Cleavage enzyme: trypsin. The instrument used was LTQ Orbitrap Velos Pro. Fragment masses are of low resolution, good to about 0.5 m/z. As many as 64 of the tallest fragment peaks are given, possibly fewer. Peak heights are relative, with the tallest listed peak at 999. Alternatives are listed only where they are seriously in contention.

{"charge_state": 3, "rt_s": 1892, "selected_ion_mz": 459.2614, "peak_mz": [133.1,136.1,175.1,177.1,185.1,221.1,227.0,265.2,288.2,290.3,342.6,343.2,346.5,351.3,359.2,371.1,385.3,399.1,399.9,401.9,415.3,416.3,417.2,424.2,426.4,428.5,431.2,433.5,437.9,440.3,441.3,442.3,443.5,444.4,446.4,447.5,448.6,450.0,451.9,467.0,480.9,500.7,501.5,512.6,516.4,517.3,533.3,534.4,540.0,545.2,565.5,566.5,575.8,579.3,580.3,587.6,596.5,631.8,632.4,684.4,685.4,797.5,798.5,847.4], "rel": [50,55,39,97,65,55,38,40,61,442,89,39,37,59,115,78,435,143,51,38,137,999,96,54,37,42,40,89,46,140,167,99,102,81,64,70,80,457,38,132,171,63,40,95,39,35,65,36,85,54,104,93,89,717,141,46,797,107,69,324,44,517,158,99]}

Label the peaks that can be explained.
y1	175.1
y2	288.2
y3	359.2
y4	416.3
y5	579.3
y5²⁺	290.3
y9²⁺	540.0
y10²⁺	596.5
y11²⁺	631.8
b2	185.1
b6	684.4
b6²⁺	342.6
b7	797.5
b8²⁺	480.9
Imm-Y	136.1
y4+i	417.2
y5+i	580.3
b6+i	685.4
b7+i	798.5

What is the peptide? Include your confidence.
{"LAIRDDIYGALR": 0.99}

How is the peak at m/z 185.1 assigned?
Ion b2 is the peak at m/z 185.1: the first 2 residues (LA), charge 1+.